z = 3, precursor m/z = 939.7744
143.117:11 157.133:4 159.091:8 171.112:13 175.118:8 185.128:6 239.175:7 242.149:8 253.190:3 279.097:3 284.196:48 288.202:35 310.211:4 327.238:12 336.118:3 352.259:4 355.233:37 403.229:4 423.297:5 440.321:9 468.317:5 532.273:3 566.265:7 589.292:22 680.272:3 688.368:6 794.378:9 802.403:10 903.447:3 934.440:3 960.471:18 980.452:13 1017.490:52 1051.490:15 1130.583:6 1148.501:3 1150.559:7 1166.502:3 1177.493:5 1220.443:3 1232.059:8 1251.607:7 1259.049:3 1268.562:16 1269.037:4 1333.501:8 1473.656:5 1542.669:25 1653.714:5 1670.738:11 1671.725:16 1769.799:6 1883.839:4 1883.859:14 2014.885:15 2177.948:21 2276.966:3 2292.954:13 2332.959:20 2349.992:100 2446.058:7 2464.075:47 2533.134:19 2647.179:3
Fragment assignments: 175.118 -> y1 +R, 288.202 -> y2 +I, 403.229 -> y3 +D, 532.273 -> y4 +E, 589.292 -> y5 +G, 688.368 -> y6 +V, 802.403 -> y7 +N, 903.447 -> y8 +T, 960.471 -> y9 +G, 1017.490 -> y10 +G, 1130.583 -> y11 +I, 2292.954 -> y21, 2349.992 -> y22 +G, 2647.179 -> y25 +LAL, 171.112 -> b2 +GL, 284.196 -> b3 +L, 355.233 -> b4 +A, 468.317 -> b5 +L, 2014.885 -> y19-18, 2177.948 -> y20-18, 2332.959 -> y22-17, 1166.502 -> y22-18^2, 2446.058 -> y23-17, 1259.049 -> y24-17^2, 143.117 -> a2, 327.238 -> a4, 440.321 -> a5, 157.133 -> int(LA-28), 185.128 -> int(LA), 242.149 -> int(ALG)
Likeliest peptide: GLLALGD(-h2o)YM(ox)NVQCHACIGGTNVGEDIR (40%)

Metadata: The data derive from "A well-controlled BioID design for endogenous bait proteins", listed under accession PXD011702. Sample species: Homo sapiens. The sample: strain: HCT116; material: cells; treatment: doxorubicin and biotin; dose: doxorubicin 1 µM; biotin 50 µM; time: 24 h; medium: McCoy's 5A with dialyzed FBS; extract: streptavidin enrichment of biotinylated proteins. Proteins were cut into peptides with trypsin. Instrument: Q Exactive. These are deconvoluted peaks, so an ion of higher charge, the precursor included, can appear at its 1+ m/z.